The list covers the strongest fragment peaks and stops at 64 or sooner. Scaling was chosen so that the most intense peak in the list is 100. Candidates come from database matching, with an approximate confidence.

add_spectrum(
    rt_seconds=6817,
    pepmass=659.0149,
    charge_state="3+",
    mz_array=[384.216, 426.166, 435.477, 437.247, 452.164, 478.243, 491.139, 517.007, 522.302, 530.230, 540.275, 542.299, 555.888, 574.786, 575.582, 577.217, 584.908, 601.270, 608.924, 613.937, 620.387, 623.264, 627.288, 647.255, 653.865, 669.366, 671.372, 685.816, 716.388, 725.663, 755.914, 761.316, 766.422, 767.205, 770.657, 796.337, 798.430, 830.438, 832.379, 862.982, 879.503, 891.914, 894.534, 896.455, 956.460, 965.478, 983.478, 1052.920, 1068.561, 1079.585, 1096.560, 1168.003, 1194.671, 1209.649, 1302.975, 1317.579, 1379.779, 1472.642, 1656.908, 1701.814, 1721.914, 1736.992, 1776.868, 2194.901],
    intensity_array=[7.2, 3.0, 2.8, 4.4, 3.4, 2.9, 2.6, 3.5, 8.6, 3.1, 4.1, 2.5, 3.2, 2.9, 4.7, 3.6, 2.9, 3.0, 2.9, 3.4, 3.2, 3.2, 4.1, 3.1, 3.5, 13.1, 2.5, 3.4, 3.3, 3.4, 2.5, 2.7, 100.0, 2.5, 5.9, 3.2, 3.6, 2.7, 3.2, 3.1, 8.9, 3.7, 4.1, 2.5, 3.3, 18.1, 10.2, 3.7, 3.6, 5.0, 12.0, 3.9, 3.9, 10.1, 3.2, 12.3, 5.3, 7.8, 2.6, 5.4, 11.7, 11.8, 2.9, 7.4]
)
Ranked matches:
1. GPVDTKPSNSLIPFLSFR | 90%
Modifications: none; Elemental formula: C91H143N23O26; Error: -17.5 ppm; Explained intensity: 49%; Bonds covered: 7 of 17; From protein: Serine/threonine-protein kinase MRCK gamma (CDC42BPG, Q6DT37); Residues whose order the peaks leave open: G1-V3, D4-N9, L15-R18
Peak identities: 766.422 = y6, 965.478 = b10-H2O, 669.366 = y5, 1096.560 = b11, 1721.914 = y15, 983.478 = b10, 1209.649 = b12, 879.503 = y7, 522.302 = y4, 540.275 = b11-NH3++, 1068.561 = a11, 896.455 = b9

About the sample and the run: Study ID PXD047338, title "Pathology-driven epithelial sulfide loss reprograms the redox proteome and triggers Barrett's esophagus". The analysed material came from Homo sapiens. The sample: material: esophageal biopsy. Peptides were generated by digestion with trypsin. Instrument of acquisition: timsTOF Pro 2.